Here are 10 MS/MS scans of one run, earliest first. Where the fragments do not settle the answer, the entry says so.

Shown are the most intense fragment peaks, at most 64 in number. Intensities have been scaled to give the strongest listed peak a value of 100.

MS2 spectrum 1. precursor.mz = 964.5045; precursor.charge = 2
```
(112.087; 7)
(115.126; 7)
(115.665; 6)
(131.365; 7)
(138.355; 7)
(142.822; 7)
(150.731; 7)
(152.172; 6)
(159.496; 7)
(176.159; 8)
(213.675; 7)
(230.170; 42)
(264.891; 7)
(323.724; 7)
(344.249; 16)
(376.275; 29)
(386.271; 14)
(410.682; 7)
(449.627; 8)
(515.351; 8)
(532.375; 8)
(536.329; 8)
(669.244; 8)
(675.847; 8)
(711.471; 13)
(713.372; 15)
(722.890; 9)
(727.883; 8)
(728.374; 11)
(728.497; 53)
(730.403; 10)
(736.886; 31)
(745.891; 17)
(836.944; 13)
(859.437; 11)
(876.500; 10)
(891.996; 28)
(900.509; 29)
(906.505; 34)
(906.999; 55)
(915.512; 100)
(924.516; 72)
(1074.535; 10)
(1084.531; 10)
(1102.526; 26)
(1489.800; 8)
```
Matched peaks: 376.275 (y1), 532.375 (y2), 728.497 (y4), 386.271 (b1), 730.403 (b4), 859.437 (b5), 515.351 (y2-17), 711.471 (y4-17), 713.372 (b4-17), 1102.526 (b8-98), 727.883 (b11-98^2), 915.512 (p-98^2), 112.087 (imm R-17), 230.170 (whole tag)
Proposed peptides:
1. [TMT6plex]-RNTEESSS[Phospho]PVRK[TMT6plex] (likely, 80%)
2. [TMT6plex]-RNTEES[Phospho]SSPVRK[TMT6plex] (long shot, 10%)
3. [TMT6plex]-RNTEESS[Phospho]SPVRK[TMT6plex] (long shot, 5%)
The fragments leave the site open.
Protein: Zinc finger CCCH domain-containing protein 13 (ZC3H13, Q5T200)

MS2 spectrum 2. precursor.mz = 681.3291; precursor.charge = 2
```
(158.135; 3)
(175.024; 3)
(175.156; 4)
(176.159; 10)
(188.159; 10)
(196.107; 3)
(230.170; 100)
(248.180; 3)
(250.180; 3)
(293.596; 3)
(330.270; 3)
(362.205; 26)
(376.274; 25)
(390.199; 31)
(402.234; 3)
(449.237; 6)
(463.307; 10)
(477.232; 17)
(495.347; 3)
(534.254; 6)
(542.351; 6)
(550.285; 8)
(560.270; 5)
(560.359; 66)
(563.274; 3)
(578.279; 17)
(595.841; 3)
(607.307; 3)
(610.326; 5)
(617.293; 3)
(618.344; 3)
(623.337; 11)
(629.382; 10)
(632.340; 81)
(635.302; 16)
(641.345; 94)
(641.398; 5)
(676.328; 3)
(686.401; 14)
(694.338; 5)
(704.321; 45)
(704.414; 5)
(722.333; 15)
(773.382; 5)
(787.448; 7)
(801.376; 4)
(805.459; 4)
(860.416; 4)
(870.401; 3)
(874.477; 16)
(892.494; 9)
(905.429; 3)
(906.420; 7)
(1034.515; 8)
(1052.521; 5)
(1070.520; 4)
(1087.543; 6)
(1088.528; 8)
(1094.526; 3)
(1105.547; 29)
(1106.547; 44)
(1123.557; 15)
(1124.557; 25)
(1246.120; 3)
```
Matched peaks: 376.274 (y1), 463.307 (y2), 560.359 (y3), 390.199 (b1), 477.232 (b2), 578.279 (b3), 635.302 (b4), 542.351 (y3-18), 629.382 (y4-98), 686.401 (y5-98), 787.448 (y6-98), 874.477 (y7-98), 560.270 (b3-18), 617.293 (b4-18), 704.321 (b5-98), 801.376 (b6-98), 362.205 (a1), 449.237 (a2), 550.285 (a3), 607.307 (a4), 632.340 (p-98^2), 230.170 (whole tag)
Proposed peptides:
1. [TMT6plex]-C[Carbamidomethyl]STGS[Phospho]PSK[TMT6plex] (near certain, 99%)
Modifications: a TMT 6/10/11-plex tag on the N-terminus, carbamidomethylation on C1, phosphorylation on S5 and a TMT 6/10/11-plex tag on K8 | Bonds covered: 7 of 7 | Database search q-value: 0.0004 | Protein: Centrosomal protein of 170 kDa (CEP170, Q5SW79)

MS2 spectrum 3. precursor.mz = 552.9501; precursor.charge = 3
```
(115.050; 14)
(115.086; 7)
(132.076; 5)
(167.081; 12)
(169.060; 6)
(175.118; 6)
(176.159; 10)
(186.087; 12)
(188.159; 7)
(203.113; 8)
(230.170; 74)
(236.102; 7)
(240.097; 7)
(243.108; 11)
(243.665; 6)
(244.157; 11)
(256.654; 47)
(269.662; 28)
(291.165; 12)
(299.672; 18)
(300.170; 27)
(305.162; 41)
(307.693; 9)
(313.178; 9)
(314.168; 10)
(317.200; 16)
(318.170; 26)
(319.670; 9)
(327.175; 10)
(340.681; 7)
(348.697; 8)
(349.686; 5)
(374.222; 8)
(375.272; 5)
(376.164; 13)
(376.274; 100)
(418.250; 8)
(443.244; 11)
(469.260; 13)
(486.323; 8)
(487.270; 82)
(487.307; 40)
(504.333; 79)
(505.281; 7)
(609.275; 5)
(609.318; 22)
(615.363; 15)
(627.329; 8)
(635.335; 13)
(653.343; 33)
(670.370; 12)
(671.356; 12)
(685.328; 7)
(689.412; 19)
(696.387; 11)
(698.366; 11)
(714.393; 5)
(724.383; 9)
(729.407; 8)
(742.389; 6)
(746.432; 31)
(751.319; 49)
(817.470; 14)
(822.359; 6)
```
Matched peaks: 376.274 (y1), 504.333 (y2), 689.412 (y4), 746.432 (y5), 817.470 (y6), 317.200 (b1), 418.250 (b2), 486.323 (y2-18), 487.307 (y2-17), 244.157 (y2-17^2), 615.363 (y3-17), 729.407 (y5-17), 487.270 (b3-98), 671.356 (b5-98), 751.319 (b5-18), 742.389 (b6-98), 822.359 (b6-18), 115.050 (internal-GG), 186.087 (internal-GQ), 243.108 (internal-GGQ), 230.170 (whole tag)
Proposed peptides:
1. [TMT6plex]-STS[Phospho]PSAAGGQQK[TMT6plex] (very likely, 90%)
2. [TMT6plex]-STSPS[Phospho]AAGGQQK[TMT6plex] (long shot, 5%)
The fragments leave the site open.
Modifications: a TMT 6/10/11-plex tag on the N-terminus, phosphorylation on S3 and a TMT 6/10/11-plex tag on K12 | Bonds covered: 7 of 11 | Protein: Zinc finger protein 800 (ZNF800, Q2TB10)

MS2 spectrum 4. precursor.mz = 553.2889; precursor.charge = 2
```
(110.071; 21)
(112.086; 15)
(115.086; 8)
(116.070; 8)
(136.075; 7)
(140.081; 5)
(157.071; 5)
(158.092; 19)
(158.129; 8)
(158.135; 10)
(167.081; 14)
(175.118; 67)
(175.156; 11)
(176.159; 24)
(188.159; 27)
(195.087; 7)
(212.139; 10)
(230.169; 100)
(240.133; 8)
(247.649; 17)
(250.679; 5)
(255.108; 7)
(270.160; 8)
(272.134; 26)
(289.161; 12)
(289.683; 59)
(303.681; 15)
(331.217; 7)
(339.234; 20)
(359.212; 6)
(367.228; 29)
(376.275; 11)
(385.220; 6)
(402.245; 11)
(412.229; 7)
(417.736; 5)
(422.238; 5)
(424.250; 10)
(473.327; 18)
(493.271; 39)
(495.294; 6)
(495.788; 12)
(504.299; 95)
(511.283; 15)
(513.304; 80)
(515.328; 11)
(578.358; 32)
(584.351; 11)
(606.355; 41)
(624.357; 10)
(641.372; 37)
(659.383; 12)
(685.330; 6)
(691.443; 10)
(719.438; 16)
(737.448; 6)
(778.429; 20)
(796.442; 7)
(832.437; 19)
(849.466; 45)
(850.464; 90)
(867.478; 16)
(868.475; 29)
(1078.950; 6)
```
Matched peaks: 175.118 (y1), 289.161 (y2), 402.245 (y3), 515.328 (y4), 367.228 (b1), 424.250 (b2), 158.092 (y1-17), 272.134 (y2-17), 385.220 (y3-17), 584.351 (y5-98), 641.372 (y6-98), 493.271 (b3-98), 606.355 (b4-98), 303.681 (b4-98^2), 719.438 (b5-98), 339.234 (a1), 504.299 (p-98^2), 110.071 (imm H), 112.086 (imm R-17), 230.169 (whole tag)
Proposed peptides:
1. [TMT6plex]-HGS[Phospho]ILNR (near certain, 99%)
Modifications: a TMT 6/10/11-plex tag on the N-terminus and phosphorylation on S3 | Bonds covered: 6 of 6 | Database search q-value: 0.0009 | Protein: Rho guanine nucleotide exchange factor 12 (ARHGEF12, Q9NZN5)

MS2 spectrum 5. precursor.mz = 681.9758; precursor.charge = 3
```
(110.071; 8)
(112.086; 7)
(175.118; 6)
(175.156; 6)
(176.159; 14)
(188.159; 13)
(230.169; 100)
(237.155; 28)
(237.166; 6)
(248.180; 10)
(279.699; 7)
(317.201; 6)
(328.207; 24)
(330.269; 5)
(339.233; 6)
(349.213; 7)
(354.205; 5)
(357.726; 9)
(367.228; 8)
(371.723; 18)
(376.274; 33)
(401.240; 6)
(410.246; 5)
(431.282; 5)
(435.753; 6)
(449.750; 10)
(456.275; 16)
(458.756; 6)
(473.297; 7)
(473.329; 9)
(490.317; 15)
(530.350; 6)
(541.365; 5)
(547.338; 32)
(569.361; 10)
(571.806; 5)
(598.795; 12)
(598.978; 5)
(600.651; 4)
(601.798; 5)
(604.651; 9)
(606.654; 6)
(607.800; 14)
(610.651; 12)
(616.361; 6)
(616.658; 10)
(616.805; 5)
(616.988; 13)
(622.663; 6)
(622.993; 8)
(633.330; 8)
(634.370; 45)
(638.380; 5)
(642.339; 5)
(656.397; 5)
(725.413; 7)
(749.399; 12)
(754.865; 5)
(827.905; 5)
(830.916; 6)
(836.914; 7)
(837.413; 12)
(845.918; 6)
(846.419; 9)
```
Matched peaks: 376.274 (y1), 490.317 (y2), 547.338 (y3), 634.370 (y4), 749.399 (y5), 317.201 (b1), 473.297 (b2), 237.155 (b2^2), 616.361 (y4-18), 846.419 (y6-17), 456.275 (b2-17), 569.361 (b3-17), 328.207 (b4-98^2), 371.723 (b5-98^2), 458.756 (b7-98^2), 112.086 (imm R-17), 230.169 (whole tag)
Proposed peptides:
1. [TMT6plex]-SRLS[Phospho]SSSS[Phospho]NDSGNK[TMT6plex] (toss-up, 55%)
2. [TMT6plex]-SRLS[Phospho]SS[Phospho]SSNDSGNK[TMT6plex] (long shot, 15%)
3. [TMT6plex]-SRLS[Phospho]SSS[Phospho]SNDSGNK[TMT6plex] (long shot, 15%)
The fragments leave the site open.
Protein: Neuroblast differentiation-associated protein AHNAK (AHNAK, Q09666)

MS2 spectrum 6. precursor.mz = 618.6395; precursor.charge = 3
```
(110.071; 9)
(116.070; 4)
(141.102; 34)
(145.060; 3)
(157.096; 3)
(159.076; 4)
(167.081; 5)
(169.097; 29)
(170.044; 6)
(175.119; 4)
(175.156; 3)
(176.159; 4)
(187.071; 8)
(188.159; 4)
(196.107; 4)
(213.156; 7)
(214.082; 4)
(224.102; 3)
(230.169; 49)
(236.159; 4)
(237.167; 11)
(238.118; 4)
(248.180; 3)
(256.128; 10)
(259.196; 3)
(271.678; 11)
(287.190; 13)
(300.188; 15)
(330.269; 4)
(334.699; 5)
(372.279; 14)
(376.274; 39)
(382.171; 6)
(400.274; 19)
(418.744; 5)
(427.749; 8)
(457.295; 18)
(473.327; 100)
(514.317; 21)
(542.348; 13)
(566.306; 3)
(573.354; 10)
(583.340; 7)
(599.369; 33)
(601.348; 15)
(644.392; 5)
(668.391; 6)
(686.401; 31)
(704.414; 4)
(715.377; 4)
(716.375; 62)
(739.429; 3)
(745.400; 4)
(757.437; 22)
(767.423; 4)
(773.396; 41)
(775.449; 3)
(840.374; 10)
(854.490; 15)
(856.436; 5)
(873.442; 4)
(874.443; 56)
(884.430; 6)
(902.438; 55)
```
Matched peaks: 376.274 (y1), 473.327 (y2), 237.167 (y2^2), 287.190 (b1), 400.274 (b2), 457.295 (b3), 514.317 (b4), 601.348 (b5), 716.375 (b6), 773.396 (b7), 902.438 (b8), 542.348 (y3-98), 271.678 (y3-98^2), 599.369 (y4-98), 300.188 (y4-98^2), 686.401 (y5-98), 757.437 (y6-98), 854.490 (y7-98), 427.749 (y7-98^2), 583.340 (b5-18), 884.430 (b8-18), 259.196 (a1), 372.279 (a2), 573.354 (a5), 745.400 (a7), 874.443 (a8), 141.102 (internal-PA-28), 145.060 (internal-GS), 159.076 (internal-AS), 169.097 (internal-PA), 187.071 (internal-GE), 238.118 (internal-PAS-18), 256.128 (internal-PAS), 230.169 (whole tag)
Proposed peptides:
1. [TMT6plex]-GLGGSDGEPASGS[Phospho]PK[TMT6plex] (near certain, 99%)
Modifications: a TMT 6/10/11-plex tag on the N-terminus, phosphorylation on S13 and a TMT 6/10/11-plex tag on K15 | Bonds covered: 10 of 14 | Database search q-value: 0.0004 | Protein: Pecanex-like protein 3 (PCNX3, Q9H6A9)

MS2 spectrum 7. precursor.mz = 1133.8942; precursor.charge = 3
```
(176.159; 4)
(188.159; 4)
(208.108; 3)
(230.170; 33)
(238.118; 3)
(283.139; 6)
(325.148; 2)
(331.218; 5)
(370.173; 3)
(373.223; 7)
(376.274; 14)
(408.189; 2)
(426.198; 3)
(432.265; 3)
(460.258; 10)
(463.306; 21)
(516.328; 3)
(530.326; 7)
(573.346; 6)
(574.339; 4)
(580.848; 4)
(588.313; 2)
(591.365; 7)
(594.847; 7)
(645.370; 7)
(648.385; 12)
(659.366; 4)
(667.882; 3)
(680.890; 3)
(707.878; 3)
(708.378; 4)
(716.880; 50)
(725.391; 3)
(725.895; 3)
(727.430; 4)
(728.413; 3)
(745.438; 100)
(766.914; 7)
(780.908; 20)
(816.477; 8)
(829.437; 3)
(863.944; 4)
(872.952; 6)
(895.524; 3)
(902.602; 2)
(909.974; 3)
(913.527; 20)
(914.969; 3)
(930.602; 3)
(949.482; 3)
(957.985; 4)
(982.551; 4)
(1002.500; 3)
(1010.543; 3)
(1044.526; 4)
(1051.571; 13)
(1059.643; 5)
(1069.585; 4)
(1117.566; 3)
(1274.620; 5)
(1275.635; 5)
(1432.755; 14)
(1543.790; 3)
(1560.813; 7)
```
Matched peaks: 376.274 (y1), 463.306 (y2), 591.365 (y3), 648.385 (y4), 745.438 (y5), 373.223 (y5^2), 816.477 (y6), 913.527 (y7), 331.218 (b1), 460.258 (b2), 573.346 (b3), 930.602 (b4), 1059.643 (b5), 530.326 (b5^2), 594.847 (b6^2), 659.366 (b7^2), 1432.755 (b8), 716.880 (b8^2), 1560.813 (b9), 780.908 (b9^2), 829.437 (b10^2), 872.952 (b11^2), 1002.500 (b14^2), 574.339 (y3-17), 727.430 (y5-18), 728.413 (y5-17), 895.524 (y7-18), 982.551 (y8-98), 1069.585 (y9-98), 707.878 (b8-18^2), 1543.790 (b9-17), 863.944 (b11-18^2), 914.969 (b12-17^2), 957.985 (b13-18^2), 1044.526 (b15-17^2), 432.265 (a2), 902.602 (a4), 283.139 (internal-PGQ), 370.173 (internal-PGQS), 230.170 (whole tag), 708.378 (b8-18^2 iso1)
Proposed peptides:
1. [TMT6plex]-TEIK[TMT6plex]EEEDQPSTSATQSS[Phospho]PAPGQSK[TMT6plex] (very likely, 85%)
2. [TMT6plex]-TEIK[TMT6plex]EEEDQPSTSATQS[Phospho]SPAPGQSK[TMT6plex] (long shot, 5%)
The fragments leave the site open.
Modifications: a TMT 6/10/11-plex tag on the N-terminus, a TMT 6/10/11-plex tag on K4, phosphorylation on S18 and a TMT 6/10/11-plex tag on K25 | Bonds covered: 19 of 24 | Protein: Histone acetyltransferase p300 (EP300, Q09472)

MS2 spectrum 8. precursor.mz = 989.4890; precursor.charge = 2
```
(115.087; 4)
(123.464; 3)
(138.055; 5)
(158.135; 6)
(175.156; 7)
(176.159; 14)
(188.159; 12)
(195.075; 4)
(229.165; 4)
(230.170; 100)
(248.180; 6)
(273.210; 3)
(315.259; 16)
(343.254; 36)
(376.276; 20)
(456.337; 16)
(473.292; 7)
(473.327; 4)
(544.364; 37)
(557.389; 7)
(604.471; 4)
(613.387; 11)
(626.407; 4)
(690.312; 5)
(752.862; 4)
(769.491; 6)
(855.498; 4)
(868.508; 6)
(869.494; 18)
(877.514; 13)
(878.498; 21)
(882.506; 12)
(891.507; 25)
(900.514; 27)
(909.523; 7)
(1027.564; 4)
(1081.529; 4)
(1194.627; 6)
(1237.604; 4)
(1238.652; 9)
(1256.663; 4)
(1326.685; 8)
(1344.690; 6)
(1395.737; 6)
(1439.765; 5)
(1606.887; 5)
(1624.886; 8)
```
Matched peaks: 376.276 (y1), 544.364 (y3), 343.254 (b1), 456.337 (b2), 557.389 (b3), 613.387 (y4-98), 769.491 (y5-98), 1027.564 (y7-98), 626.407 (b4-98), 752.862 (b11-98^2), 315.259 (a1), 230.170 (whole tag)
Proposed peptides:
1. [TMT6plex]-LITS[Phospho]EEERS[Phospho]PAK[TMT6plex] (very likely, 95%)
Modifications: a TMT 6/10/11-plex tag on the N-terminus, phosphorylation on S4, phosphorylation on S9 and a TMT 6/10/11-plex tag on K12 | Bonds covered: 5 of 11 | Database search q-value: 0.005 | Protein: TP53-binding protein 1 (TP53BP1, Q12888)

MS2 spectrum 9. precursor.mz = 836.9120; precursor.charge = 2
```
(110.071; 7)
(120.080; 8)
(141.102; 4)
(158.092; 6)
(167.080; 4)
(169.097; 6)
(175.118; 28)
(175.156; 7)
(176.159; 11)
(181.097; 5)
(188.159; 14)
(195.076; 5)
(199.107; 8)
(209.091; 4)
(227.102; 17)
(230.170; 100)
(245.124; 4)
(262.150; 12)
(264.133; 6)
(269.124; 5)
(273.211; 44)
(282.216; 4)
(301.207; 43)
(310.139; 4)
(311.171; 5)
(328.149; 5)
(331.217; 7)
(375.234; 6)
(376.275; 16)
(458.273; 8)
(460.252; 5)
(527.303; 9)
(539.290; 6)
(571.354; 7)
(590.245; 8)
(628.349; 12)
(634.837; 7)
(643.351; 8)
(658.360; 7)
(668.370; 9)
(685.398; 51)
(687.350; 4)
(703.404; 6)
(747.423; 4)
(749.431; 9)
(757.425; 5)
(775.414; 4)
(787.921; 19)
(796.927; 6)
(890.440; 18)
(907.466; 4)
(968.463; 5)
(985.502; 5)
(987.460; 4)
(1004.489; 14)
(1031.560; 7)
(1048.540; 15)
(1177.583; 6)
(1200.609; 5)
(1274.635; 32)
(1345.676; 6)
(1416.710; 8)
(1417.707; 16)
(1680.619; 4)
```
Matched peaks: 175.118 (y1), 262.150 (y2), 375.234 (y3), 301.207 (b1), 527.303 (b3), 628.349 (b4), 775.414 (b5), 890.440 (b6), 1004.489 (b7), 158.092 (y1-17), 245.124 (y2-17), 458.273 (y4-98), 571.354 (y5-98), 685.398 (y6-98), 1048.540 (y9-98), 1177.583 (y10-98), 1274.635 (y11-98), 987.460 (b7-17), 1200.609 (b9-98), 273.211 (a1), 747.423 (a5), 787.921 (p-98^2), 199.107 (internal-PE-28), 209.091 (internal-PE-18), 227.102 (internal-PE), 310.139 (internal-PET-18), 328.149 (internal-PET), 590.245 (internal-PETFD), 120.080 (imm F), 230.170 (whole tag)
Proposed peptides:
1. [TMT6plex]-APETFDNIT[Phospho]ISR (near certain, 99%)
Modifications: a TMT 6/10/11-plex tag on the N-terminus and phosphorylation on T9 | Bonds covered: 9 of 11 | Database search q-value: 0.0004 | Protein: Sodium-dependent phosphate transport protein 2B (SLC34A2, O95436)

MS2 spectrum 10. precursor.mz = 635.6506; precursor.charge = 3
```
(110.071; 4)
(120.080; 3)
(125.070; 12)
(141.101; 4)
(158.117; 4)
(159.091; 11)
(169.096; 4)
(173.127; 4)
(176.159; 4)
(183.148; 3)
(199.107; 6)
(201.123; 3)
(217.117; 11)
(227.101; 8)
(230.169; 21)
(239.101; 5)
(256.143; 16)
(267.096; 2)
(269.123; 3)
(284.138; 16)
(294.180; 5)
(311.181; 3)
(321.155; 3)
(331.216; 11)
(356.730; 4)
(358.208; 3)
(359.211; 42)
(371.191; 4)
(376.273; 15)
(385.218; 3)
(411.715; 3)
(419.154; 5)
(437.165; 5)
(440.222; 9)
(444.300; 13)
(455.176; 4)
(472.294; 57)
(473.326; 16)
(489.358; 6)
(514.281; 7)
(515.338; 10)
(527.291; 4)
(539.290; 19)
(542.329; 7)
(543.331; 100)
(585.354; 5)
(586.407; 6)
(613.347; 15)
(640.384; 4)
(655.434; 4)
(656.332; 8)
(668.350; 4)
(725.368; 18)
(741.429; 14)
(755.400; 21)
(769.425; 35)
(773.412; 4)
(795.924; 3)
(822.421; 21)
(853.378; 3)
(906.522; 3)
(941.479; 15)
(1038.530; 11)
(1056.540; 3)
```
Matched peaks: 217.117 (y2), 853.378 (y7), 359.211 (b1), 472.294 (b2), 543.331 (b3), 640.384 (b4), 769.425 (b5), 199.107 (y2-18), 371.191 (y4-98), 527.291 (y5-98), 656.332 (y6-98), 755.400 (y7-98), 941.479 (y8-98), 1038.530 (y9-98), 795.924 (b12-98^2), 331.216 (a1), 444.300 (a2), 515.338 (a3), 741.429 (a5), 141.101 (internal-AP-28), 169.096 (internal-AP), 227.101 (internal-PE), 256.143 (internal-PW-28), 284.138 (internal-PW), 385.218 (internal-VER), 668.350 (internal-PWVER), 159.091 (imm W), 230.169 (whole tag)
Proposed peptides:
1. [TMT6plex]-ELAPEPWVERAT[Phospho]PT (near certain, 99%)
Modifications: a TMT 6/10/11-plex tag on the N-terminus and phosphorylation on T12 | Bonds covered: 7 of 13 | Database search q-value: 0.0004 | Protein: Protein HGH1 homolog (HGH1, Q9BTY7)

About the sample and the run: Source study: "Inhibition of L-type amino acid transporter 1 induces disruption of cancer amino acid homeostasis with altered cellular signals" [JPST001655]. The specimen is from Homo sapiens. Sample conditions: material: biliary tract cancer cells; strain: KKU-055; time: 30 min; extract: Fe(III)-IMAC phosphopeptide enrichment. The sample was digested using trypsin. Data acquired on Q Exactive.